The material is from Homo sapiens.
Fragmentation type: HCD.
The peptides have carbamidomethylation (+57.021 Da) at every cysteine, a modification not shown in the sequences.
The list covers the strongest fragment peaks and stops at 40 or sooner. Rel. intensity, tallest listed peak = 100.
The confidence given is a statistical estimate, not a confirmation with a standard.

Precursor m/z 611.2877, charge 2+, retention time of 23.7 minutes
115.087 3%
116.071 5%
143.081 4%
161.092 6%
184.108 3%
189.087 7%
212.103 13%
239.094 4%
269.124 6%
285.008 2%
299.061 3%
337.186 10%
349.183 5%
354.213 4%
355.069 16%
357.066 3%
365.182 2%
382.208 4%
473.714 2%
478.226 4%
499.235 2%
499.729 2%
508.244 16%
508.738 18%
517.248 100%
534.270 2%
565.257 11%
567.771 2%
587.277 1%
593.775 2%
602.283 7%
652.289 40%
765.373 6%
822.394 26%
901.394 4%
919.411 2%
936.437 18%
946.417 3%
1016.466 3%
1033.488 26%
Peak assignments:
349.183,y3
478.226,y4
565.257,y5
652.289,y6
765.373,y7
822.394,y8
936.437,y9
1033.488,y10
517.248,y10 2+
567.771,y11 2+
189.087,b2
919.411,y9-NH3
1016.466,y10-NH3
508.244,y10-H2O 2+
508.738,y10-NH3 2+
161.092,a2
602.283,p-H2O 2+
184.108,internal PN-CO
212.103,internal PN
269.124,internal PNG
382.208,internal PNGL
Best hit: STPNGLSSESSR, probability 99%
Chemical formula: C47H80N16O22
Calculated monoisotopic mass: 1220.5633 Da
Precursor error: -2.0 ppm
Matched intensity: 81%
Bond coverage: 9 of 11
Source protein: BTB/POZ domain-containing protein KCTD17 (KCTD17, Q8N5Z5)
Residues: 190-201
Residues whose order the peaks leave open: S10-R12